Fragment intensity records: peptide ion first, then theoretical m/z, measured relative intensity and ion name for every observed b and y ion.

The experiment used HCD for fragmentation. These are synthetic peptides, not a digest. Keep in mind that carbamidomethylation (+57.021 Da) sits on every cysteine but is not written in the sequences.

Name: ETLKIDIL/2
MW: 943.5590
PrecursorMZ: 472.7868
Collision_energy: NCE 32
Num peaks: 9
132.102 100 y1
231.098 4 b2
245.186 26 y2
585.361 6 b5
601.392 9 y5
700.388 40 b6
714.476 8 y6
813.472 13 b7
815.524 6 y7

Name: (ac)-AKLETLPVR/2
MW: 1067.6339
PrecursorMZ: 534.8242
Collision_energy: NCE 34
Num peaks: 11
175.119 16 y1
242.150 18 b2
274.187 1 y2
355.234 31 b3
371.240 30 y3
478.300 32 y8++
585.372 56 y5
698.408 2 b6
714.414 100 y6
827.499 79 y7
955.594 2 y8

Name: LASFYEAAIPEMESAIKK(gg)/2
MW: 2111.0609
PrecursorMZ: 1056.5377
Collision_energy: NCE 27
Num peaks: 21
185.128 1 b2
261.156 3 y1
272.160 3 b3
389.251 12 y2
502.335 4 y3
573.372 1 y4
582.292 3 b5
660.404 4 y5
711.335 3 b6
782.372 11 b7
789.446 2 y6
853.409 18 b8
920.487 3 y7
964.477 2 y16++
966.493 7 b9
1049.530 2 y8
1146.582 100 y9
1259.666 15 y10
1330.703 12 y11
1401.741 10 y12
1530.783 6 y13

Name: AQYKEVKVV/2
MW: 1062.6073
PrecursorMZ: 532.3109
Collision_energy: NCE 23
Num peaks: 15
118.086 4 y1
200.103 29 b2
217.155 26 y2
345.250 5 y3
363.166 5 b3
424.237 14 b7++
432.763 5 y7++
444.318 4 y4
473.771 100 b8++
573.361 7 y5
620.304 9 b5
701.456 8 y6
719.372 24 b6
847.467 35 b7
864.519 26 y7